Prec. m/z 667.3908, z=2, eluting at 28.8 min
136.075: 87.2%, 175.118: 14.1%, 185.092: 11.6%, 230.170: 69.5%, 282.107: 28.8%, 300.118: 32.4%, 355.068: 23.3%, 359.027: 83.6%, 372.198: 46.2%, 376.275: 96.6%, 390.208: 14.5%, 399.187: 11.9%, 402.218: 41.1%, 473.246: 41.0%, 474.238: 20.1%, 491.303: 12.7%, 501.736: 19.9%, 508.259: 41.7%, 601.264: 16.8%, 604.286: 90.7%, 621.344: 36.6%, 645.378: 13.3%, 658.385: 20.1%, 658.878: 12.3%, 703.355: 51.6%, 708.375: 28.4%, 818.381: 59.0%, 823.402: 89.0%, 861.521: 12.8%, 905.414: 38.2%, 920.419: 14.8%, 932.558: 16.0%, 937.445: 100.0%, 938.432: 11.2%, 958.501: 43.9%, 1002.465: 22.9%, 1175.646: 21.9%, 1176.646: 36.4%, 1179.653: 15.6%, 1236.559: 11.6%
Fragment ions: 376.275 y1+, 491.303 y2+, 932.558 y7+, 402.218 b2+, 958.501 b8+, 658.385 parent-H2O++, 658.878 parent-NH3++, 230.170 tag ion
Rank 1: (tmt)-GDGGTLLDK(tmt) (90%)
Elemental formula: C52[13C]8H102N12[15N]2O19
Calculated mass: 1332.7655 Da
Error: +1.2 ppm
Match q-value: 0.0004
Protein match: succinate dehydrogenase (DQK91_19490, A0A6P1ZEP4)
Organism: Oceanidesulfovibrio marinus
Measured neutral mass: 1332.767 Da
Order not shown by the fragments: G1-D2, G3-L7

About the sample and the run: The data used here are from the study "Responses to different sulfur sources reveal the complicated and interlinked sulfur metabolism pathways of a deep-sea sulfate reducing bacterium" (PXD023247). In terms of species, the sample is from Oceanidesulfovibrio marinus. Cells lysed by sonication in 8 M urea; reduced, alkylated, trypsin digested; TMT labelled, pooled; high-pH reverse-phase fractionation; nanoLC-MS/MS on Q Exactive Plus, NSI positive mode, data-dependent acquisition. Sample conditions: run type: fraction series; strain: CS1; material: cells. Protease: trypsin. Acquisition details: instrument Q Exactive Plus, fragmentation HCD.